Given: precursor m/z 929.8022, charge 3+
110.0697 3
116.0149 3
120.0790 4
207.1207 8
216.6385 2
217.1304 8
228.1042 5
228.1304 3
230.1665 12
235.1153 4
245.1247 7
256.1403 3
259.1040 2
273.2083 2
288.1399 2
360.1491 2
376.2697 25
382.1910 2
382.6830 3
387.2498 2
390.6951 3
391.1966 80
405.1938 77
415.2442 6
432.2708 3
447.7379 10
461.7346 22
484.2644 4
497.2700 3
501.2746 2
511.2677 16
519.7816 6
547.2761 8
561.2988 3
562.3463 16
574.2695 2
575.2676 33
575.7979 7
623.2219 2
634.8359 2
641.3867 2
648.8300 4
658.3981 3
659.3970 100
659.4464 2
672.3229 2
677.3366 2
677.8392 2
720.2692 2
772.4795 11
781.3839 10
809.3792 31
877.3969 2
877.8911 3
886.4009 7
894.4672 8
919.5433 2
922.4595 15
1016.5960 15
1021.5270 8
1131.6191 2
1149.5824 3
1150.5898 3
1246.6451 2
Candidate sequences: {"(+229.16)-ANC(+57.02)PHIVQFGSTDDPFLPWK(+229.16)": 0.99}
Modified residues: a TMT 6/10/11-plex tag on the N-terminus, carbamidomethylation on C3 and a TMT 6/10/11-plex tag on K20 | Intensity explained: 76% | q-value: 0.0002 | Protein match: Serine hydrolase RBBP9 (Rbbp9, O88851) | Position in protein: 125-144 | Protein's organism: Mus musculus | Precursor neutral mass: 2786.385 Da
Peak identities: Imm-H 110.0697 | Imm-F 120.0790 | int. PH-CO 207.1207 | int. PF-CO 217.1304 | int. VQ 228.1304 | tag ion 230.1665 | int. PH 235.1153 | int. PF 245.1247 | a1+ 273.2083 | int. DPF 360.1491 | y1+ 376.2697 | a2+ 387.2498 | b5++ 405.1938 | b2+ 415.2442 | b6++ 461.7346 | b7++ 511.2677 | a3+ 547.2761 | y2+ 562.3463 | b3+ 575.2676 | y3-H2O+ 641.3867 | b9++ 648.8300 | y3+ 659.3970 | b4+ 672.3229 | b10++ 677.3366 | b10++ M+1 677.8392 | y4+ 772.4795 | a5+ 781.3839 | b5+ 809.3792 | b14-H2O++ 877.3969 | b14-NH3++ 877.8911 | b14++ 886.4009 | a6+ 894.4672 | y5+ 919.5433 | b6+ 922.4595 | y6+ 1016.5960 | b7+ 1021.5270 | y7+ 1131.6191 | b8+ 1149.5824 | b8+ M+1 1150.5898 | y8+ 1246.6451

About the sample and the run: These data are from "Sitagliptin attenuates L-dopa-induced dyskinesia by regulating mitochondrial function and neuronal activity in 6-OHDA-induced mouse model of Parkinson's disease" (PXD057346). The sample was prepared from Mus musculus. Proteolysis: trypsin. MS2 spectra: HCD, acquired on Orbitrap Exploris 240.